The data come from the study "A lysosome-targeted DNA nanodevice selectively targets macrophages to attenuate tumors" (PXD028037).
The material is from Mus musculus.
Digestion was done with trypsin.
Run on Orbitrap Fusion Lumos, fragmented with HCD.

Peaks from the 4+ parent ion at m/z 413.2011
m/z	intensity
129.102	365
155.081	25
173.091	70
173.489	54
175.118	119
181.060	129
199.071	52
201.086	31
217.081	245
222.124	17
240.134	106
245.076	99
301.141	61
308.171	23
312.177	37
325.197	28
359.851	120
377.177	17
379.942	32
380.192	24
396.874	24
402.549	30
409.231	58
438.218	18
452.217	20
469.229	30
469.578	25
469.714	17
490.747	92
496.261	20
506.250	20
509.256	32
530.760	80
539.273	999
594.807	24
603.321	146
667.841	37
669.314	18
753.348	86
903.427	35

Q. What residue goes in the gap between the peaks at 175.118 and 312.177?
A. A residue mass of 137.059, that of histidine (H), matches the observed gap of 137.059.

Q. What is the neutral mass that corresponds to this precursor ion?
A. By the relation M = (m/z − 1.00728) × 4, M is 1648.775 Da.

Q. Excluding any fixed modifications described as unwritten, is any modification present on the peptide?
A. Yes, the peptide bears carbamidomethylation on C10.

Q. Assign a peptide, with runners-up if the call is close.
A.
#1 DEAEKPARPC(cam)SPHR (99%)

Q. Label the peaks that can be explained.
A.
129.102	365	?
155.081	25	?
173.091	70	EA-CO internal
173.489	54	?
175.118	119	y1
181.060	129	?
199.071	52	?
201.086	31	EA internal
217.081	245	a2
222.124	17	?
240.134	106	?
245.076	99	b2
301.141	61	?
308.171	23	?
312.177	37	y2
325.197	28	PAR internal
359.851	120	y9 3+
377.177	17	y6 2+
379.942	32	?
380.192	24	?
396.874	24	?
402.549	30	y10 3+
409.231	58	y3
438.218	18	?
452.217	20	?
469.229	30	?
469.578	25	?
469.714	17	?
490.747	92	y8 2+
496.261	20	y4
506.250	20	?
509.256	32	?
530.760	80	y9-NH3 2+
539.273	999	y9 2+
594.807	24	y10-NH3 2+
603.321	146	y10 2+
667.841	37	y11 2+
669.314	18	PARPC(cam)S internal
753.348	86	y6
903.427	35	?

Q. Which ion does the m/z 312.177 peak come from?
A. The ion y2 gives the peak at m/z 312.177; it corresponds to the last 2 residues (HR), charge 1+.

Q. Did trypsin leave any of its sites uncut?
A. Count: 0.

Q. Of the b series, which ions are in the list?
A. b2.

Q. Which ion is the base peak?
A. The m/z 539.273 peak is y9 2+, meaning the last 9 residues (PARPCSPHR), charge 2+.